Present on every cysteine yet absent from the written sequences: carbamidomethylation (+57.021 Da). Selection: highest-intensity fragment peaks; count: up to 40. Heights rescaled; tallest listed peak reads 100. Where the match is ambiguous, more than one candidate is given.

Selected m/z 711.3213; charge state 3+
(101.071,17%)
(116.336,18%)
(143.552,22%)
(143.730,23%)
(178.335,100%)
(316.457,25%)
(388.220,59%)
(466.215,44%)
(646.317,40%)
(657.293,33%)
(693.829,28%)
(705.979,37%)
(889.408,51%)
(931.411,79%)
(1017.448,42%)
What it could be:
  GQAHHGTQNPSQDQGNSPSGK [probable]
Modifications: none
Theoretical neutral mass: 2130.9427 Da
Precursor error: -0.3 ppm
Bonds covered: 5 of 20
Taxon: Homo sapiens
Termini: one end was not made by the enzyme
Stretches of unproven order: G1-N9, P10-S11, D13-Q14, G15-S17, P18-K21
Peak identities:
imm(Q) 101.071
y4 388.220
b9++ 466.215
y7 646.317
y9 889.408
b9 931.411
y10 1017.448

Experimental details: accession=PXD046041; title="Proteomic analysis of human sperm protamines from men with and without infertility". Sample origin: Homo sapiens. Digestion enzyme: trypsin. Spectrometer: Orbitrap Fusion Lumos.